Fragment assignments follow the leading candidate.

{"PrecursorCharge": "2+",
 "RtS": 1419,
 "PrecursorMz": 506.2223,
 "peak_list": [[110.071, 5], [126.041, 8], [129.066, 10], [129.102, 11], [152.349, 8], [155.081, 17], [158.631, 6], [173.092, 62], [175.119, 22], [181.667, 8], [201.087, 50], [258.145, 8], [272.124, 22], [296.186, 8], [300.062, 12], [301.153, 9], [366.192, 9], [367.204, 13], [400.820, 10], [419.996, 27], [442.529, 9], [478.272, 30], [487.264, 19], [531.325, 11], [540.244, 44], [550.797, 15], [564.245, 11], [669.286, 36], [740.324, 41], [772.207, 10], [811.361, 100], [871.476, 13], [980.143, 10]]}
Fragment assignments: 173.09 = a2+ | 175.12 = y1+ | 201.09 = b2+ | 272.12 = b3+ | 540.24 = y4+ | 669.29 = y5+ | 740.32 = y6+ | 811.36 = y7+
Interpretation: AEAAESYDR
Confidence: near certain, 99%
Modified residues: none
Elemental formula: C41H62N12O18
Monoisotopic mass: 1010.4305 Da
Precursor mass error: -0.5 ppm
Intensity explained: 56%
Bonds covered: 5 of 8
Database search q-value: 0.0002
Protein match: Probable lipase/esterase LipG (lipG, P96935)
Organism: Mycobacterium tuberculosis
Order not shown by the fragments: A1-E2, S6-D8

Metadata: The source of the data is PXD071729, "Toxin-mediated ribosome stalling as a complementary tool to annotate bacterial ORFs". The analysed material came from Mycobacterium tuberculosis H37Rv. Peptides were produced with trypsin as the protease. Instrument | Orbitrap Eclipse.